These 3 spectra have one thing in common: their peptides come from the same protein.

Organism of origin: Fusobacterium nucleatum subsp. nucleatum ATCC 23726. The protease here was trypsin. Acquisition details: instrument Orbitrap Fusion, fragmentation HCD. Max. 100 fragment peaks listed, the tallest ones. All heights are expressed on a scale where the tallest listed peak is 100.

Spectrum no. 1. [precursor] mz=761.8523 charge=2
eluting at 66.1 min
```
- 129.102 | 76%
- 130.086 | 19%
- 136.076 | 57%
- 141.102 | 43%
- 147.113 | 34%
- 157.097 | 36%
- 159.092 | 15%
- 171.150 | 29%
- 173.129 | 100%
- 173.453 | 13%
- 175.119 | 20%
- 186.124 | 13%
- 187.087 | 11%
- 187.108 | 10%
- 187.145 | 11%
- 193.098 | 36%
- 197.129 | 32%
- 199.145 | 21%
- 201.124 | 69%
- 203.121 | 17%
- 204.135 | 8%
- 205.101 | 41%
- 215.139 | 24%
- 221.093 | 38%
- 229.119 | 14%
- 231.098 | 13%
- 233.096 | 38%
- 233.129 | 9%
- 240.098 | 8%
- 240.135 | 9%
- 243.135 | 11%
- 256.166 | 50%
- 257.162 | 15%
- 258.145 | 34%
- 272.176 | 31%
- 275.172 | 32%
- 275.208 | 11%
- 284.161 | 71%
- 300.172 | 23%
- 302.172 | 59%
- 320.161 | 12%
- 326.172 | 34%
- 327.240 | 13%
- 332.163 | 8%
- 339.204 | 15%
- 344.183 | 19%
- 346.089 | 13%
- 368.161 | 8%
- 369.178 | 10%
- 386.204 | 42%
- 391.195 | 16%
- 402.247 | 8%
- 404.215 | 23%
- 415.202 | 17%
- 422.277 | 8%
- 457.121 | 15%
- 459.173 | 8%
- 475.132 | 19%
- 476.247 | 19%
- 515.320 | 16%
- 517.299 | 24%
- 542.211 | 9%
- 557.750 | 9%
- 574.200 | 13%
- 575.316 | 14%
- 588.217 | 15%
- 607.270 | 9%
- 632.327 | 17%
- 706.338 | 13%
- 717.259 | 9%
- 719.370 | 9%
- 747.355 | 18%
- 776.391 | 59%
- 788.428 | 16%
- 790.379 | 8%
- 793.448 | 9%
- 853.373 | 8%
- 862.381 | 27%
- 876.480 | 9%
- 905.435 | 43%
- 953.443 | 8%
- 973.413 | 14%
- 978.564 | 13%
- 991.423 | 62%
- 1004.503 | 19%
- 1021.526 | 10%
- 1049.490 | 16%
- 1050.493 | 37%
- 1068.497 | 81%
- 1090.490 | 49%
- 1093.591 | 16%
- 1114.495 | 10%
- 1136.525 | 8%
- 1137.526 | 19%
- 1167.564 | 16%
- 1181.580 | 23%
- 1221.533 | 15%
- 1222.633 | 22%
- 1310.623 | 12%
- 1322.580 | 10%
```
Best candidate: SLTMVEDDDIEQK
Assignment confidence: 99%
Close rivals: none close
Ion assignments: y1 147.113 | y2 275.172 | y3 404.215 | y4 517.299 | y5 632.327 | y6 747.355 | y7 862.381 | y8 991.423 | y9 1090.490 | y10 1221.533 | y11 1322.580 | b2 201.124 | b3 302.172 | y1-H2O 129.102 | y1-NH3 130.086 | y2-H2O 257.162 | y2-NH3 258.145 | y3-H2O 386.204 | y8-H2O 973.413 | b3-H2O 284.161 | b4-H2O 415.202 | a2 173.129 | int. TMV 332.163 | int. DDD 346.089 | int. VEDD 459.173 | int. EDDD 475.132
Probably co-isolated: VVGVYSEGGVVSNAGK/2 at m/z 761.40, with b2 199.145 | y2 204.135 | b3 256.166 | y5 476.247 | y6 575.316 | y9 788.428 | y11 1004.503 | y12 1167.564

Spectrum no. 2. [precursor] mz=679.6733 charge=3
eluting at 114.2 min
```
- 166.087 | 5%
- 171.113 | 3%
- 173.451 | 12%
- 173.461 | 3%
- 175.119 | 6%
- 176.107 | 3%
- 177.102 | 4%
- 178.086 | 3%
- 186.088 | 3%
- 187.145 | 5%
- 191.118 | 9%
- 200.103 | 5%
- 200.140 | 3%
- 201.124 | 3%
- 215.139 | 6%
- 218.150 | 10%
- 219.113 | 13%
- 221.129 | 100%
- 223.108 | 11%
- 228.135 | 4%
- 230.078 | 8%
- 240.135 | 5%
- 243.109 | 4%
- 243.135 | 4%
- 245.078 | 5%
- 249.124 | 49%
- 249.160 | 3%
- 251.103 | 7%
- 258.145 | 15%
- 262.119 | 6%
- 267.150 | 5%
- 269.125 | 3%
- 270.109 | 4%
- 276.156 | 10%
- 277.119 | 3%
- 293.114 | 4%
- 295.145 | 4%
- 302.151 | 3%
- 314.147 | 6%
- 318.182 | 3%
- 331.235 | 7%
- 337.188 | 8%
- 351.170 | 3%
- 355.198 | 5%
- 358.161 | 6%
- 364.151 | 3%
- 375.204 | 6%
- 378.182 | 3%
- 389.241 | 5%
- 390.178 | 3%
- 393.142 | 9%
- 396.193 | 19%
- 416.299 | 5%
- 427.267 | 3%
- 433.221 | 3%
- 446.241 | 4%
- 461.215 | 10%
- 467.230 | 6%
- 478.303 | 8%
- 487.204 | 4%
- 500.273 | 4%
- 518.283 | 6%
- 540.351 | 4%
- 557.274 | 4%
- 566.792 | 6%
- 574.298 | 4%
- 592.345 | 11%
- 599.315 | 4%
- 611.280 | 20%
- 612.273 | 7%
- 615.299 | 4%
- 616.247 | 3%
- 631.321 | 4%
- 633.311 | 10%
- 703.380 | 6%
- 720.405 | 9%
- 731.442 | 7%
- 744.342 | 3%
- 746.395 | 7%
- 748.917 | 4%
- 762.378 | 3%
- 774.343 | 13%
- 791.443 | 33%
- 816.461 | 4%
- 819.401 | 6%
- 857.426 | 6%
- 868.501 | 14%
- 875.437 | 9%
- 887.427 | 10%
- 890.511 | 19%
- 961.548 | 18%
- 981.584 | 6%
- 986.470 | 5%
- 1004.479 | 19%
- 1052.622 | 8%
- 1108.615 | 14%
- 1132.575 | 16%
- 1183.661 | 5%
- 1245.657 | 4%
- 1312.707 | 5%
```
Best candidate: QGTLNDYIKEEIDEIEK
Assignment confidence: 99%
Close rivals: none close
Ion assignments: y2 276.156 | y3 389.241 | y4 518.283 | y5 633.311 | y6 746.395 | y7 875.437 | y8 1004.479 | y9 1132.575 | y9^2 566.792 | y10 1245.657 | y12^2 762.378 | y13^2 819.401 | b2 186.088 | y2-H2O 258.145 | y4-H2O 500.273 | y5-H2O 615.299 | y7-H2O 857.426 | y8-H2O 986.470 | b3-H2O 269.125 | b3-NH3 270.109 | b6-H2O 611.280 | b7-H2O 774.343 | b8-H2O 887.427 | int. EID 358.161 | int. NDY 393.142 | int. EEID 487.204
Probably co-isolated: YSYEALEMALHSLDIKR/3 at m/z 680.35, with y1 175.119 | b2 251.103 | y3 416.299 | y6 731.442 | y7 868.501 | y8 981.584 | y9 1052.622 | y10 1183.661 | y11 1312.707

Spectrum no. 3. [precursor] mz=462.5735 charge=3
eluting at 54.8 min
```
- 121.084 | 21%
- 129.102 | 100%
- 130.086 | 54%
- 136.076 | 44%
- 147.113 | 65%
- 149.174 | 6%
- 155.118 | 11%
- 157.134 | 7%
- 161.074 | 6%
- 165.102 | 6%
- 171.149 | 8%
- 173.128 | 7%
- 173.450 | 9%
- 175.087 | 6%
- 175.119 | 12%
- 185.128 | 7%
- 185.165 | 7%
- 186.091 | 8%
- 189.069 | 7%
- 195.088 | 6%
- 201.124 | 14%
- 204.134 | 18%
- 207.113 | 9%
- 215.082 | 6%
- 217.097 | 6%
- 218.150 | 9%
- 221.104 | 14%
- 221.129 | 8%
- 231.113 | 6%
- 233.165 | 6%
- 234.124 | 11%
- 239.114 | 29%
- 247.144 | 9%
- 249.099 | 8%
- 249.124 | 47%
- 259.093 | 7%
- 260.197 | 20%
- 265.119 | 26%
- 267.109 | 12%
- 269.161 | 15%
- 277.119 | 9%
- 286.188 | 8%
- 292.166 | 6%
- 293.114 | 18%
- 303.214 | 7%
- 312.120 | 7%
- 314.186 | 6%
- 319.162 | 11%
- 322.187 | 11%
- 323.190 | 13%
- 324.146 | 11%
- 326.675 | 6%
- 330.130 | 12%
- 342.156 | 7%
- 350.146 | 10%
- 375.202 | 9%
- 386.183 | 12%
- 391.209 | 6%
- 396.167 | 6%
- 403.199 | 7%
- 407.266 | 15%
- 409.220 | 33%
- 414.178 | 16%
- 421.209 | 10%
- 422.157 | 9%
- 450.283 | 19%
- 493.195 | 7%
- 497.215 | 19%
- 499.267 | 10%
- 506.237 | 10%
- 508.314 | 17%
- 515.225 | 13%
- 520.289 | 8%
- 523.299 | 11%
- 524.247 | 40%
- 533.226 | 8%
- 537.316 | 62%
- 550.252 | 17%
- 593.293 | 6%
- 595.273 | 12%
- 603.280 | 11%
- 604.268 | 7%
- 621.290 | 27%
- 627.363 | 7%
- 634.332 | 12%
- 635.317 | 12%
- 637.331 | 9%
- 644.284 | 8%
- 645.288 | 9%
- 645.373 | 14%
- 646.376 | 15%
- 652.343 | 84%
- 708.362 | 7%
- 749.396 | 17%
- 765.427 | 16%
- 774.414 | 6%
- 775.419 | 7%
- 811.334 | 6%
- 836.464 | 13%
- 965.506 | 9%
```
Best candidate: KYEEALDSFRK
Assignment confidence: 99%
Close rivals: none close
Ion assignments: y1 147.113 | y2 303.214 | y3 450.283 | y4 537.316 | y4^2 269.161 | y5 652.343 | y5^2 326.675 | y6 765.427 | y7 836.464 | y8 965.506 | b2 292.166 | b3 421.209 | b4 550.252 | b5 621.290 | y1-H2O 129.102 | y1-NH3 130.086 | y2-NH3 286.188 | y4-NH3 520.289 | y5-H2O 634.332 | y5-NH3 635.317 | b3-H2O 403.199 | b4-NH3 533.226 | b5-H2O 603.280 | b5-NH3 604.268 | a5 593.293 | int. EEA-H2O 312.120 | int. EEA 330.130 | int. SFR 391.209 | int. YEE 422.157 | int. YEEA 493.195 | int. DSFR 506.237 | imm. Y 136.076
Probably co-isolated: FEHTFLK/2 at m/z 461.25, with y2 260.197 | b2 277.119 | y3 407.266 | b3 414.178 | y4 508.314 | b4 515.225 | y5 645.373 | y6 774.414

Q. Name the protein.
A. Tetratricopeptide repeat protein (HMPREF0397_0106, D5RA71).

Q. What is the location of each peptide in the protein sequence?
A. SLTMVEDDDIEQK (587-599), KYEEALDSFRK (686-696), QGTLNDYIKEEIDEIEK (775-791).

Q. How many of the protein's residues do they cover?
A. Of 800 residues, they cover 41 (5%).